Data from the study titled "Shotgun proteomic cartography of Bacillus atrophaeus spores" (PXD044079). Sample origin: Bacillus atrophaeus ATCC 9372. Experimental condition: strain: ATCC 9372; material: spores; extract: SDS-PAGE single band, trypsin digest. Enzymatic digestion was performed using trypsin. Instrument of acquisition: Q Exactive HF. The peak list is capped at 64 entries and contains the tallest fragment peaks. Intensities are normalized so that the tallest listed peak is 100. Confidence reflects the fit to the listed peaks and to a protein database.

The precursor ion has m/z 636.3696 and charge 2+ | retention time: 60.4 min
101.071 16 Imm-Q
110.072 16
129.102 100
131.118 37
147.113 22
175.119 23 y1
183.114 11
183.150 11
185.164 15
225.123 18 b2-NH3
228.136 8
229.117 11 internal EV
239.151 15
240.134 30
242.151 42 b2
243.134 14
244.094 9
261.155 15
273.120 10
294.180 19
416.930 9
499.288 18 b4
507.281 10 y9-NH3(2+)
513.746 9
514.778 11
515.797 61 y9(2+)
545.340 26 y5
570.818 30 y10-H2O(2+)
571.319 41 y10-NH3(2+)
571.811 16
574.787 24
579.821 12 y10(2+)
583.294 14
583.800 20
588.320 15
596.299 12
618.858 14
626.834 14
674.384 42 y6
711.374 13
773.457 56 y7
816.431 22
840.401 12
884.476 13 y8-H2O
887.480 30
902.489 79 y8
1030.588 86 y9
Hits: {"IQKEVESLIGR": "99%"}
Formula: C55H98N16O18; Calculated monoisotopic mass: 1270.7245 Da; Precursor error: +0.1 ppm; Explained intensity: 51%; Bond coverage: 7 of 10; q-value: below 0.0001; From protein: ClpC (BATR1942_19040, A0ABN3ZFB9); Position in protein: 60-70; Organism: Bacillus atrophaeus; Measured neutral mass: 1270.725 Da